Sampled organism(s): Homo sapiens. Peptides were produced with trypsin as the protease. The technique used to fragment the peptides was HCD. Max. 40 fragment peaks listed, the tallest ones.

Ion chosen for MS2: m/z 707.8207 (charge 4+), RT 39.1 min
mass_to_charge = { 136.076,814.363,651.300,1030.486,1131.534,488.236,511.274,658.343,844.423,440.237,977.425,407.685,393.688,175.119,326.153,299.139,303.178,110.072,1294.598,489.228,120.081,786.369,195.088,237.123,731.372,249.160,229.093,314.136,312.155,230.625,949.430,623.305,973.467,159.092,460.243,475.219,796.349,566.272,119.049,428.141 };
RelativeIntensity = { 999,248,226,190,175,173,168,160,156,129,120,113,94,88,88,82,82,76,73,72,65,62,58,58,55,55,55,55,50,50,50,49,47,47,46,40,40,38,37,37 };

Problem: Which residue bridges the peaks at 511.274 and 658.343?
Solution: Gap: 147.069 | Match: phenylalanine (F) | Residue mass: 147.068

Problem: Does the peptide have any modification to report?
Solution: Negative.

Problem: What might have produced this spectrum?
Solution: HGHGVYYYINNDTYTGEWFAHQR (99%)

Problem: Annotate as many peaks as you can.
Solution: immonium H = 110.07, immonium F = 120.08, immonium Y = 136.08, immonium W = 159.09, y(1) = 175.12, b(2) = 195.09, int(NN) = 229.09, y(2) = 303.18, b(3)-H2O = 314.14, b(6)++ = 326.15, b(7)++ = 407.69, y(3) = 440.24, a(5) = 460.24, b(5) = 488.24, y(4) = 511.27, y(9)++ = 566.27, a(6) = 623.31, b(6) = 651.30, y(5) = 658.34, a(7) = 786.37, b(7)-H2O = 796.35, b(7) = 814.36, y(6) = 844.42, a(8) = 949.43, y(7) = 973.47, b(8) = 977.43, y(8) = 1030.49, y(9) = 1131.53, y(10) = 1294.60